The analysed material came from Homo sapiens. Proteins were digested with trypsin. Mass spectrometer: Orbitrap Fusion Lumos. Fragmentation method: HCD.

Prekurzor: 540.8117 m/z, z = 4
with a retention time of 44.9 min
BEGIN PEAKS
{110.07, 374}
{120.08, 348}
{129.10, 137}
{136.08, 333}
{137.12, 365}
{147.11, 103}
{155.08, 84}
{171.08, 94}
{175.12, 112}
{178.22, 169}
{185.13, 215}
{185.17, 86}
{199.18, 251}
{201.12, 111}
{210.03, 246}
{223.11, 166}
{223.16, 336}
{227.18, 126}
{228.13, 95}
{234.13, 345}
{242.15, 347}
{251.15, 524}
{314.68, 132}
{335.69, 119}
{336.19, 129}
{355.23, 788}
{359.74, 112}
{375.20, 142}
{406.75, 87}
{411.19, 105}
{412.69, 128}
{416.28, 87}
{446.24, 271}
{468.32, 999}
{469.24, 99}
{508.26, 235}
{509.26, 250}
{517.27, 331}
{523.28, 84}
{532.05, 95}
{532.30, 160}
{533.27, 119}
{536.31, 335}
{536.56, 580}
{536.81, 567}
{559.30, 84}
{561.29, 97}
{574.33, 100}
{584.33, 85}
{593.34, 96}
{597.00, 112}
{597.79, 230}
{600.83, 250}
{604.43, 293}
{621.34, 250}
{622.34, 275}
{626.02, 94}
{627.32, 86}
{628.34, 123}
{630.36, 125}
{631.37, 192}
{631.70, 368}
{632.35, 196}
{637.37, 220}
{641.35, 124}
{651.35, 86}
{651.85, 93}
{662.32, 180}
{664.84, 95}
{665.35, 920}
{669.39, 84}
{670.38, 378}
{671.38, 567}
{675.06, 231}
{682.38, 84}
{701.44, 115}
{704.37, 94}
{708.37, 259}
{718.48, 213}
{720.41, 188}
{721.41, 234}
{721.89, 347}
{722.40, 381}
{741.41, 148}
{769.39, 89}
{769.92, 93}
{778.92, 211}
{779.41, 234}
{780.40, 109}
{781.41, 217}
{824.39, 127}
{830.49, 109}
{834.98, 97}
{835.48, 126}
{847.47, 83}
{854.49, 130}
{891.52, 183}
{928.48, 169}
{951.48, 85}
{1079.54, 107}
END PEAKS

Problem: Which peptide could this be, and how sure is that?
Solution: HLQLAIR(+10)NDEELNK(+8)LLGR(+10) (confident, 99%)

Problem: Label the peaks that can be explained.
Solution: 110.07: imm H, 185.13: y1, 223.16: a2, 242.15: y2, 251.15: b2, 355.23: y3, 359.74: y6²⁺, 416.28: y7²⁺, 468.32: y4, 536.31: b9²⁺, 536.56: p-NH3⁴⁺, 536.81: y9-NH3²⁺, 600.83: b10²⁺, 604.43: y5, 637.37: y16³⁺, 651.35: y11-NH3²⁺, 651.85: y11-NH3²⁺ 13C, 665.35: b11²⁺, 675.06: y17³⁺, 701.44: y6-NH3, 718.48: y6, 721.89: b12²⁺, 778.92: b13²⁺, 834.98: y14²⁺, 835.48: y14²⁺ 13C, 891.52: y15²⁺

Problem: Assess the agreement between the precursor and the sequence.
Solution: A theoretical m/z of 540.8115 puts the error at +0.4 ppm.

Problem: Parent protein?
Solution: Histone H2A type 1-B/E (H2AC4, P04908), residues 83 to 100 (not unique: other genes encoding it, 2).

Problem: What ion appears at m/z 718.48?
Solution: For m/z 718.48, the assignment is y6: the last 6 residues (NKLLGR), charge 1+.